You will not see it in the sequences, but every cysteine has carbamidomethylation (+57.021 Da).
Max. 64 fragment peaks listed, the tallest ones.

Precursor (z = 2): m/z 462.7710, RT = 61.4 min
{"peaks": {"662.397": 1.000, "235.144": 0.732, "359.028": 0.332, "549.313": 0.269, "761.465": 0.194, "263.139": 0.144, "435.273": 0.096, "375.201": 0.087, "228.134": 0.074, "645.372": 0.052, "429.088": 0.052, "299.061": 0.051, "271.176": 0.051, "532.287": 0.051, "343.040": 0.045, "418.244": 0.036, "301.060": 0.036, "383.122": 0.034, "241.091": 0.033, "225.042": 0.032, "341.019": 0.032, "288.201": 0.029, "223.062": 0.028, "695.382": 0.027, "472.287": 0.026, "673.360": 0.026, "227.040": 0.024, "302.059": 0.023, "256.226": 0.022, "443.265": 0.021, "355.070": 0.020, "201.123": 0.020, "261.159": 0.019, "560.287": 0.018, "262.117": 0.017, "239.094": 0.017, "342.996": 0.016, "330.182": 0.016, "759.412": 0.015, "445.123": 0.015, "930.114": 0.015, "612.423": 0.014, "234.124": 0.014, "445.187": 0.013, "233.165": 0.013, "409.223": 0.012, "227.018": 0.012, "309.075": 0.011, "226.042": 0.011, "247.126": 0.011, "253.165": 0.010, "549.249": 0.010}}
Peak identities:
internal LN	228.13
internal FL-CO	233.17
internal NF-CO	234.12
a2	235.14
internal FL	261.16
internal NF	262.12
b2	263.14
y2-NH3	271.18
y2	288.20
internal LNF	375.20
y3-NH3	418.24
y3	435.27
y4-NH3	532.29
y4	549.31
y5-NH3	645.37
y5	662.40
y6	761.47
First choice: YVLNFLR
How sure: secure, 99%
Close rivals: none
Modified residues: none; Monoisotopic mass: 923.5229 Da; Share of listed intensity explained: 72%; Protein's organism: Homo sapiens; Residues whose order the peaks leave open: L6-R7

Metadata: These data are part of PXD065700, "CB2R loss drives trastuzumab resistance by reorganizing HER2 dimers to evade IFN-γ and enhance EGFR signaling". Species: Homo sapiens. Sample conditions: strain: HEK293T; material: cells; genotype: wild type. Enzyme: trypsin. Instrument: Q Exactive, HCD.